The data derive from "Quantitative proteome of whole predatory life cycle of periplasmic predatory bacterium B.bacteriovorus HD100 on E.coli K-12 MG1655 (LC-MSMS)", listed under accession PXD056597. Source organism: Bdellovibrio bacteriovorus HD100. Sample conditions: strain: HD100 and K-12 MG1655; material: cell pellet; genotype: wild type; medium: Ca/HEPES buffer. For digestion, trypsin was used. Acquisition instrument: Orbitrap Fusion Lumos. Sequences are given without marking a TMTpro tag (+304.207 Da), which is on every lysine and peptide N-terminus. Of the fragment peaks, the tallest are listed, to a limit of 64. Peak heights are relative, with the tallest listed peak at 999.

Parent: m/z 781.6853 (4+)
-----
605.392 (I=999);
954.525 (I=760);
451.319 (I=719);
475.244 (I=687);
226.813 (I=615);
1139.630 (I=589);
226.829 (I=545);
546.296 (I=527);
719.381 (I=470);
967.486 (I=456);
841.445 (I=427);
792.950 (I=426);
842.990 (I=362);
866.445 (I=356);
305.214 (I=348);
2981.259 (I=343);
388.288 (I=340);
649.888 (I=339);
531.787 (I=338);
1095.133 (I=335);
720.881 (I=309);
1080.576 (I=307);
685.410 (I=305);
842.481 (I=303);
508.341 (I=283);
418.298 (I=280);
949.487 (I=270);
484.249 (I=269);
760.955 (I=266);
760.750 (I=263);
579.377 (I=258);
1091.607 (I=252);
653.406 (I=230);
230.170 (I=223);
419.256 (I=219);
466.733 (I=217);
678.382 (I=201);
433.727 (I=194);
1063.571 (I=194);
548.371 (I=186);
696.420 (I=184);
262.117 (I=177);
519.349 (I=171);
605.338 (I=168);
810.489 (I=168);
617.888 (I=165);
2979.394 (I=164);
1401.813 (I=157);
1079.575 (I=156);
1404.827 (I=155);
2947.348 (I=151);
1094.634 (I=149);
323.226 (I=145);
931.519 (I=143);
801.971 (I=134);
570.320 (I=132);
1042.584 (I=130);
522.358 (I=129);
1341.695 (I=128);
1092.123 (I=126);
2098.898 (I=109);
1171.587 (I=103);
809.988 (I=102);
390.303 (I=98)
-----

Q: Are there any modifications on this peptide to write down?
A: Yes. Modification(s): oxidation on M15.

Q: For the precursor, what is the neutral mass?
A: It comes to 3122.712 Da, via (m/z − 1.00728) × 4.

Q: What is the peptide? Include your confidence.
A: NWNFTLFNVVSQANM(+15.99)KPGK
Estimated confidence: 0.99
Competing matches: none

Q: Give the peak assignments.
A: 451.319 [y1], 508.341 [y2], 605.392 [y3], 519.349 [y4^2+], 649.888 [y6^2+], 685.410 [y7^2+], 792.950 [y9^2+], 842.481 [y10^2+], 419.256 [b1], 605.338 [b2], 719.381 [b3], 866.445 [b4], 967.486 [b5], 1080.576 [b6], 1341.695 [b8], 617.888 [y6-CH4SO^2+], 653.406 [y7-CH4SO^2+], 760.955 [y9-CH4SO^2+], 810.489 [y10-CH4SO^2+], 949.487 [b5-H2O], 305.214 [intact tag], 842.990 [y10^2+ iso1]

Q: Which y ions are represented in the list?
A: y1, y2, y3, y4, y6, y7, y9 and y10.

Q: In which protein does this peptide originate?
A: Uncharacterized protein (Bd2359, Q6MKM9), residues 39 to 57.

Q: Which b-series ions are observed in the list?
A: b1, b2, b3, b4, b5, b6 and b8.

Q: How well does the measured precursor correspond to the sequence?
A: m/z (calc) = 781.6862; error = -1.2 ppm.